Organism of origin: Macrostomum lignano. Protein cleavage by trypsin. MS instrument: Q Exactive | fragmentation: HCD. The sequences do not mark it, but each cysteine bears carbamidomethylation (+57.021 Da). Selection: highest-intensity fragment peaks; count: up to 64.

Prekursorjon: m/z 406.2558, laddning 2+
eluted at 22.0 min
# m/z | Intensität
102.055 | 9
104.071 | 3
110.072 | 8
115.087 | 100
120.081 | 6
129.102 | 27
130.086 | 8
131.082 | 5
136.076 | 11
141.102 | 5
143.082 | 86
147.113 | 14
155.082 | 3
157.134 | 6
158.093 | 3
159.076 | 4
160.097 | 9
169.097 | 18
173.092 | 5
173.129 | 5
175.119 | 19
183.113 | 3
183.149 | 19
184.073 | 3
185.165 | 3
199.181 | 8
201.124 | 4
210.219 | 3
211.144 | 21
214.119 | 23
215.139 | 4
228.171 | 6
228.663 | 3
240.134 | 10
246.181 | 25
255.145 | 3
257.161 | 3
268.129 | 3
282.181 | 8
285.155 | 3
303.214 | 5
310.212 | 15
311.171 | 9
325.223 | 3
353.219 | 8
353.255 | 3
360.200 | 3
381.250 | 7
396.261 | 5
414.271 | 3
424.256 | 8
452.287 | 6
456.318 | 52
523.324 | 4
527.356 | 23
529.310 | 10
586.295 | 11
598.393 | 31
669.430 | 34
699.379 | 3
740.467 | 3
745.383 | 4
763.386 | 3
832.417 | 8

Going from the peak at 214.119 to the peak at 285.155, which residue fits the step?
Gap 71.036: alanine (A), residue mass 71.037.

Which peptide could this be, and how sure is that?
AAAAAPIVK
Certainty: 0.99
Other candidates: none in contention

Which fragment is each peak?
- 115.087: a2
- 129.102: y1-H2O
- 130.086: y1-NH3
- 141.102: internal AP-CO
- 143.082: b2
- 147.113: y1
- 169.097: internal AP
- 183.149: internal PI-CO
- 211.144: internal PI
- 214.119: b3
- 228.171: y2-H2O
- 228.663: y4 2+
- 240.134: internal AAP
- 246.181: y2
- 257.161: a4
- 282.181: internal API
- 285.155: b4
- 310.212: internal PIV
- 311.171: internal AAAP
- 353.219: internal AAPI
- 381.250: internal APIV
- 456.318: y4
- 527.356: y5
- 598.393: y6
- 669.430: y7
- 740.467: y8

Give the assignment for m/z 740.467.
m/z 740.467 is labelled y8, which refers to the last 8 residues (AAAAPIVK), charge 1+.

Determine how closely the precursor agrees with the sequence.
The error is +0.9 ppm, given a calculated m/z of 406.2554.